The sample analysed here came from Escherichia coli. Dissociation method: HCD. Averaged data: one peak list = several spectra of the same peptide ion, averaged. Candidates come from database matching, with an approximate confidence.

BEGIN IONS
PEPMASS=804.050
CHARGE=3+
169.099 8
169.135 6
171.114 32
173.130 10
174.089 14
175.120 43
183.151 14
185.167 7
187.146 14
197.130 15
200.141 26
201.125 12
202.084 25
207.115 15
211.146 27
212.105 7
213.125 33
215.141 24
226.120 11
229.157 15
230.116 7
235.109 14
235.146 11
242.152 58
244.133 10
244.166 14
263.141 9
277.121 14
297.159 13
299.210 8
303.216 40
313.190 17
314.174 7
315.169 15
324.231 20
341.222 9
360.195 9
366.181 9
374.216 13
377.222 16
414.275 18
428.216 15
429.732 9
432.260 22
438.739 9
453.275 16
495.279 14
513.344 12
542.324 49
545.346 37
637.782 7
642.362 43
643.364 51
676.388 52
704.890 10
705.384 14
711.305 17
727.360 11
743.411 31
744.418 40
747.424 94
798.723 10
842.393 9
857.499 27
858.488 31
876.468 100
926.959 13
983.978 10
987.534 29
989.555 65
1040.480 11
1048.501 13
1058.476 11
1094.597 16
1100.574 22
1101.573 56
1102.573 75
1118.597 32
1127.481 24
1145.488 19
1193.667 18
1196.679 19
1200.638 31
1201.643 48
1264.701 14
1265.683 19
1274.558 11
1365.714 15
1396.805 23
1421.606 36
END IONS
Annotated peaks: y1 +R (175.120), y2 +K (303.216), y3 +E (432.260), y4 +L (545.346), y5 +M (676.388), y6 +A (747.424), y6^2 (374.216), y7 +E (876.468), y7^2 (438.739), y8 +L (989.555), y8^2 (495.279), y9 +E (1118.597), y15^2 (926.959), y16^2 +N (983.978), y17^2 +E (1048.501), b2 +NS (202.084), b3 +I (315.169), b7 (842.393), b10 +DTS (1145.488), b12 +FE (1421.606), b12^2 (711.305), y7-18^2 (429.732), y9-18 (1100.574), y9-17 (1101.573), b3-18 (297.159), b10-18 (1127.481), b11-18 (1274.558), b11-18^2 (637.782), a2 (174.089), internal-SI-28 (173.130), internal-SI (201.125), internal-SF-28 (207.115), internal-SF (235.109), internal-FE (277.121), internal-LEA (314.174), y9-17 13C (1102.573)
Assignment: NSIENHFDTSFELEAMLEKR, 99%
Modifications: none | Chemical formula: C104H160N28O36S | Calculated monoisotopic mass: 2409.1271 Da | Explained intensity: 48% | Bonds covered: 15 of 19 | Source protein: UTP--glucose-1-phosphate uridylyltransferase (galU, P0AEP3) | Position in protein: 66-85 | Taxon: Escherichia coli | Order not shown by the fragments: N1-S2, H6-F7, D8-S10